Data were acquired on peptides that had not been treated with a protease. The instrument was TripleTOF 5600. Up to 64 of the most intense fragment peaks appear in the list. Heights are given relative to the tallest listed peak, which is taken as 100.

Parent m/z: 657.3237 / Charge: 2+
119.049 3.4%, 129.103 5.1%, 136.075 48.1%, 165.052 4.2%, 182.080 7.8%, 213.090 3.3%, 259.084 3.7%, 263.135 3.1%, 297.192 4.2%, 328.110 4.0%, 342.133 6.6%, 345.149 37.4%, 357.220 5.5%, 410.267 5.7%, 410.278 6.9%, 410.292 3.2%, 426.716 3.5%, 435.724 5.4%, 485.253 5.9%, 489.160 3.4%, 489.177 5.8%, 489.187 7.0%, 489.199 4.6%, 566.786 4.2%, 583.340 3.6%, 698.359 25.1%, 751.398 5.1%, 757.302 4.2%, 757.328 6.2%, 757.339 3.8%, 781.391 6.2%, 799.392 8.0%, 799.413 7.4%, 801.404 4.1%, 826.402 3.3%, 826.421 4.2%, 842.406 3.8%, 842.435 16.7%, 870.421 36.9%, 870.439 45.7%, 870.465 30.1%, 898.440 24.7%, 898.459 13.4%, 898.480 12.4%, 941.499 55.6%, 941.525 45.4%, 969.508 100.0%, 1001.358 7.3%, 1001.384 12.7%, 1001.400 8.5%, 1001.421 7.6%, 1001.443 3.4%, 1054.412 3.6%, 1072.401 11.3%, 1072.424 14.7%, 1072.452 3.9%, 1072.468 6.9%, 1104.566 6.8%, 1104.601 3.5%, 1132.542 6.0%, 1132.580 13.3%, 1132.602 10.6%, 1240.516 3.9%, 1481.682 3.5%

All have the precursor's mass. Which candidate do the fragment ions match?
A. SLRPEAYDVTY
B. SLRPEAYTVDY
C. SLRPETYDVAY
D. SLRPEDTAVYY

D
The matched b and y ions number 5 for A, 5 for B, 5 for C and 12 for D.

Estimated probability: 0.99
Interpreted peaks: 136.08 = imm. Y; 182.08 = y1; 342.13 = int. PED; 345.15 = y2; 357.22 = b3; 426.72 = b8-H2O(2+); 435.72 = b8(2+); 485.25 = b9(2+); 566.79 = b10(2+); 583.34 = b5; 698.36 = b6; 781.39 = b7-H2O; 799.39 = b7; 842.44 = a8; 870.44 = b8; 941.53 = a9; 969.51 = b9; 1104.57 = a10; 1132.58 = b10
Further peaks fit a co-eluting peptide: KPDDWDEDAPAKIPDEE (3+), giving 489.19 = y4; 757.33 = b6; 801.40 = y7; 898.46 = y8; 1001.40 = b8; 1072.42 = b9; 1240.52 = b11